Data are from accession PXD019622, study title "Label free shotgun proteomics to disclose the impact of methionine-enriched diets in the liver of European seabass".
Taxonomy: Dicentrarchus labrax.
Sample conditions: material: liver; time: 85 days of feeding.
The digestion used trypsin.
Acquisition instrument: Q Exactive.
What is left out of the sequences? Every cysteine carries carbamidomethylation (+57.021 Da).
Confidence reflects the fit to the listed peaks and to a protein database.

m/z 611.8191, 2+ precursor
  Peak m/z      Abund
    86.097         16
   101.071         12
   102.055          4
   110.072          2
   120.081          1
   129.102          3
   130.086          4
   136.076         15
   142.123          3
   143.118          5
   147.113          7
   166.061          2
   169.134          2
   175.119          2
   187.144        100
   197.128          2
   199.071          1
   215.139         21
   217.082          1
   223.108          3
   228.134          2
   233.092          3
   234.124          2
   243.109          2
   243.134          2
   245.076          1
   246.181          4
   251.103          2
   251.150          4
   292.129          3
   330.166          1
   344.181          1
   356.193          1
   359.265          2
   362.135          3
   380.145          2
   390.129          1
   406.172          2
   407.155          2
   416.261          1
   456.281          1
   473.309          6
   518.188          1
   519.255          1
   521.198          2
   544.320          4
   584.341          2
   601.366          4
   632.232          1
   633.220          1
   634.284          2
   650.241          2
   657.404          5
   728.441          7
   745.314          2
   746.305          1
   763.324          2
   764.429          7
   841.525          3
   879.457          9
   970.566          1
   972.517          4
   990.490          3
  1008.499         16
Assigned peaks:
147.113  y1+ +K
246.181  y2+ +V
359.265  y3+ +L
473.309  y4+ +N
601.366  y5+ +Q
764.429  y6+ +Y
879.457  y7+ +D
1008.499  y8+ +E
215.139  b2+ +TL
344.181  b3+ +E
129.102  y1-H2O+
130.086  y1-NH3+
456.281  y4-NH3+
584.341  y5-NH3+
990.490  y8-H2O+
197.128  b2-H2O+
187.144  a2+
217.082  internal ED-CO
228.134  internal NL
243.109  internal QN
243.134  internal LE
245.076  internal ED
292.129  internal YQ
356.193  internal QNL
406.172  internal YQN
407.155  internal DYQ
519.255  internal YQNL
521.198  internal DYQN
86.097  immonium L/I
101.071  immonium Q
102.055  immonium E
136.076  immonium Y
Proposed peptide: TLEDYQNLVK (0.99)
Molecular formula: C54H87N13O19; Theoretical neutral mass: 1221.6241 Da; Precursor mass error: -0.4 ppm; Order taken from the database: T1-L2
Likely co-fragmented peptide: YSELAIQLQR, 2+, precursor 610.84. Ions: y1+ 175.119, b2+ 251.103, b3+ 380.145, y3+ 416.261, y4+ 544.320, y5+ 657.404, y6+ 728.441, y7+ 841.525, y8+ 970.566